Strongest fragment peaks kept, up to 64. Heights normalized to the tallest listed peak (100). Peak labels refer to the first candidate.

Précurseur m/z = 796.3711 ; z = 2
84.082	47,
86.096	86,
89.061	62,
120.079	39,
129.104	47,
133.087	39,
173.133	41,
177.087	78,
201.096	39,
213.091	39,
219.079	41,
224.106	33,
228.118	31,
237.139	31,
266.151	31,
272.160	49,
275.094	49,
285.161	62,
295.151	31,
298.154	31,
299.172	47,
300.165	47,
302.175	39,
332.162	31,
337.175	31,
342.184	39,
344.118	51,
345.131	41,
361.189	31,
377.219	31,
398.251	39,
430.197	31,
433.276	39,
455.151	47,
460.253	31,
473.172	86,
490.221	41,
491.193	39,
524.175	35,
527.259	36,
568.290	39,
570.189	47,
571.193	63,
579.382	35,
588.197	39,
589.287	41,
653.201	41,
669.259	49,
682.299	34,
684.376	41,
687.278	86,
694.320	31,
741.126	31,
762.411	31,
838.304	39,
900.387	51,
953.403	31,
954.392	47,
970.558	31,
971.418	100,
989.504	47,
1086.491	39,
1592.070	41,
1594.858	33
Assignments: 86.096 = imm(L/I), 177.087 = y2, 272.160 = y3-H2O, 285.161 = internal-VNA, 299.172 = internal-NAI, 302.175 = internal-SLT, 455.151 = b4-H2O, 473.172 = b4, 570.189 = b5-H2O, 588.197 = b5, 669.259 = b6-H2O, 687.278 = b6, 900.387 = b8, 953.403 = b9-H2O, 954.392 = b9-NH3, 971.418 = b9
Rank 1: ENNDDVVNAIMSLTG
Match confidence: highly likely, 85%
Other possibilities: ENNDDVVNAIM(+15.99)VGSV [less likely, 5%]
Molecular formula: C64H106N18O27S | Calculated mass: 1590.7196 Da | Precursor mass error: +5.1 ppm | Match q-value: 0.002 | Neutral mass: 1590.728 Da | Order not fixed by the main ion series: E1-D4, V7-N8, I10-L13, T14-G15

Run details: The sample was taken from Schistosoma haematobium. Experimental condition: run type: fraction series; strain: Egyptian strain; extract: OFFGEL fraction, trypsin digest; fraction: 1. The enzyme used for digestion was trypsin. The measurements were made on TripleTOF 5600.